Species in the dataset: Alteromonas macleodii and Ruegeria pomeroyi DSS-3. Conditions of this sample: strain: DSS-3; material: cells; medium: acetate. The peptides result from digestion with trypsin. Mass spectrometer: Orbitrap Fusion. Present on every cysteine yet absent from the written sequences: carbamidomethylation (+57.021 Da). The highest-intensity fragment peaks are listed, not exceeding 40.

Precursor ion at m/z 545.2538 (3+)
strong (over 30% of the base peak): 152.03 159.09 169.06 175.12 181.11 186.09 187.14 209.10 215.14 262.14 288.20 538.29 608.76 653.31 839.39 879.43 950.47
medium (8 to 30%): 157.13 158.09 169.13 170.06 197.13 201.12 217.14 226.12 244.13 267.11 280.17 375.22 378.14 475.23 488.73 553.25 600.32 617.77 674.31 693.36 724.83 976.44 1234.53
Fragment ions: [(262.14, "y2"), (375.22, "y3"), (538.29, "y4"), (653.31, "y5"), (839.39, "y6"), (976.44, "y7"), (488.73, "y7²⁺"), (553.25, "y8²⁺"), (1234.53, "y9"), (617.77, "y9²⁺"), (674.31, "y10²⁺"), (724.83, "y11²⁺"), (186.09, "b2"), (244.13, "y2-H2O"), (608.76, "y9-H2O²⁺"), (169.06, "b2-NH3"), (158.09, "a2"), (187.14, "internal-TL-CO"), (197.13, "internal-TL-H2O"), (215.14, "internal-TL"), (267.11, "internal-EH"), (159.09, "imm W")]
ID: GQTLEEHWDYLDK (0.99)
PTMs: none | Intensity explained: 55% | Bonds covered: 10 of 12 | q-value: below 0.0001 | Protein: Adenosylhomocysteinase (ahcY, Q5LLR0) | Measured neutral mass: 1632.740 Da | Order taken from the database: G1-Q2, D12-K13